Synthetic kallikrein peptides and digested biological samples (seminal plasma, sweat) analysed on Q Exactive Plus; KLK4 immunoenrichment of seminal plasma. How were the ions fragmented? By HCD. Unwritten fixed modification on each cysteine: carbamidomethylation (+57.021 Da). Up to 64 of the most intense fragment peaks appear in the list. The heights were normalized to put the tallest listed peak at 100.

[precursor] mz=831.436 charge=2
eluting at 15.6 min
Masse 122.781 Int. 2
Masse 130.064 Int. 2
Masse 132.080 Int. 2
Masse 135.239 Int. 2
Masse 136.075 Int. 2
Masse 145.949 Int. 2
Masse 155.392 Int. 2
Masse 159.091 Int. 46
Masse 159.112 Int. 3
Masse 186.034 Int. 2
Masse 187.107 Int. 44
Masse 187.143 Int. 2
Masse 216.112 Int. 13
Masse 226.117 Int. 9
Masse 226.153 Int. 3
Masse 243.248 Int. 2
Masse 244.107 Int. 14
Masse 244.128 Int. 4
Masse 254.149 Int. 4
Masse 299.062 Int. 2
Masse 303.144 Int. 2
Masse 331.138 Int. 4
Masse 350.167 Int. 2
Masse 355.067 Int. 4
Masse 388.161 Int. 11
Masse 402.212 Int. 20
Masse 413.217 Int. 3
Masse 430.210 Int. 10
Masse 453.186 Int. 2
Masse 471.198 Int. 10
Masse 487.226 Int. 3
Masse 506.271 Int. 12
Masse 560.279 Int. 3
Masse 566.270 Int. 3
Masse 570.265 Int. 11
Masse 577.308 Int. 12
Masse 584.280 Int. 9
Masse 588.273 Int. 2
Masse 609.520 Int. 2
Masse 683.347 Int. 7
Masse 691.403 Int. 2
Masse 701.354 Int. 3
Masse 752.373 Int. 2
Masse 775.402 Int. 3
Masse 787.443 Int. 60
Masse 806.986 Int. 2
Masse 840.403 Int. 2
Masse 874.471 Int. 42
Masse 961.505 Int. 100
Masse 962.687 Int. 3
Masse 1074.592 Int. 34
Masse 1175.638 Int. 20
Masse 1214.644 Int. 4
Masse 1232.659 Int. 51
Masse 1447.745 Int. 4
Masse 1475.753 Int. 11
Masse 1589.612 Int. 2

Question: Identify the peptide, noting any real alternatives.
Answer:
1) VSGWGTISSPIARYPA, high, 99%

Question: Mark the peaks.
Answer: 350.167 is y3 +YPA, 506.271 is y4 +R, 577.308 is y5 +A, 787.443 is y7 +PI, 874.471 is y8 +S, 961.505 is y9 +S, 1074.592 is y10 +I, 1175.638 is y11 +T, 1232.659 is y12 +G, 187.107 is b2 +VS, 244.128 is b3 +G, 430.210 is b4 +W, 487.226 is b5 +G, 588.273 is b6 +T, 701.354 is b7 +I, 1475.753 is b14, 560.279 is y5-NH3, 1214.644 is y12-H2O, 226.117 is b3-H2O, 570.265 is b6-H2O, 683.347 is b7-H2O, 159.112 is a2, 402.212 is a4, 216.112 is int(GW-CO), 244.107 is int(GW), 331.138 is int(SGW), 388.161 is int(SGWG), 136.075 is immonium Y, 159.091 is immonium W

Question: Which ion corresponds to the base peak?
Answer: That peak, m/z 961.505, is y9: the last 9 residues (SSPIARYPA), charge 1+.

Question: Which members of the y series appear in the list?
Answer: y3, y4, y5, y7, y8, y9, y10, y11 and y12.